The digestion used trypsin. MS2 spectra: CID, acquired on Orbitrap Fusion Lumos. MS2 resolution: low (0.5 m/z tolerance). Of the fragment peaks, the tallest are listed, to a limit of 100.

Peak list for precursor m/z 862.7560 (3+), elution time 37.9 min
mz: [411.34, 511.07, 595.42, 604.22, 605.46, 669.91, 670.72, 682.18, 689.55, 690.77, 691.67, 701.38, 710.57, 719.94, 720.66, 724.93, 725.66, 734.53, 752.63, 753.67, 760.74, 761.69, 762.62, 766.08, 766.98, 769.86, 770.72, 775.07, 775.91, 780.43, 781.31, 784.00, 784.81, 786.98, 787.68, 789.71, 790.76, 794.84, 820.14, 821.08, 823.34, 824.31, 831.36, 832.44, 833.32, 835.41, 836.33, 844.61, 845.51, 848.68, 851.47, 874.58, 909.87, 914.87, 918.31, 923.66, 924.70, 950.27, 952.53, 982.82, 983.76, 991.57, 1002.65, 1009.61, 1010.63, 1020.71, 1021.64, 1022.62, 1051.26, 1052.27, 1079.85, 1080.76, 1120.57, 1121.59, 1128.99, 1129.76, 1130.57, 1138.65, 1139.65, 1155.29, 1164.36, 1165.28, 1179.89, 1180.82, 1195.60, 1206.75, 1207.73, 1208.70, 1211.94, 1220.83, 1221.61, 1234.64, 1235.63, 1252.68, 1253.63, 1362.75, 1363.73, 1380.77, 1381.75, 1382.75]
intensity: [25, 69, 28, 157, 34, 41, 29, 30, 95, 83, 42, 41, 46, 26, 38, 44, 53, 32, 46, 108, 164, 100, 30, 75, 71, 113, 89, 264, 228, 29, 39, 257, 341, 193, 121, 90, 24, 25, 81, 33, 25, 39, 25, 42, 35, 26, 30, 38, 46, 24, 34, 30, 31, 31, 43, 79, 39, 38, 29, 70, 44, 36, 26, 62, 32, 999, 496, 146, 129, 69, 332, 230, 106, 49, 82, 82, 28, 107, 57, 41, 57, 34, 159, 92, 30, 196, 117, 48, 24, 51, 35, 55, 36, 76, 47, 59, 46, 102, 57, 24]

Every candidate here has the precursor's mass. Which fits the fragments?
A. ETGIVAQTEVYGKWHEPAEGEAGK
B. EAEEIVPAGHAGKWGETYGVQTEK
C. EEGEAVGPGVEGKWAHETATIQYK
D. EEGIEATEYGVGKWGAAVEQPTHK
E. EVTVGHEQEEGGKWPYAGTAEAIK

Pick E, EVTVGHEQEEGGKWPYAGTAEAIK. b and y ions matched to peaks: 4 for A, 10 for B, 7 for C, 11 for D and 26 for E.

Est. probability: 99%
Peak labels: b4-H2O at 411.34; y7 at 689.55; b14-H2O 2+ at 775.07; b14 2+ at 784.00; y22 3+ at 786.98; y15 2+ at 789.71; y23 3+ at 820.14; y9 at 923.66; y9 isotope at 924.70; b9-H2O at 991.57; y10-H2O at 1002.65; b9 at 1009.61; b9 isotope at 1010.63; y10 at 1020.71; y10 isotope at 1021.64; y19 2+ at 1051.26; y20 2+ at 1079.85; b21 2+ or y21 2+ at 1128.99; b10 at 1138.65; b10 isotope at 1139.65; y22 2+ at 1179.89; b11 at 1195.60; y11 at 1206.75; y11 isotope at 1207.73; b12-H2O at 1234.64; b12 at 1252.68; b12 isotope at 1253.63; b13-H2O at 1362.75; b13 at 1380.77; b13 isotope at 1381.75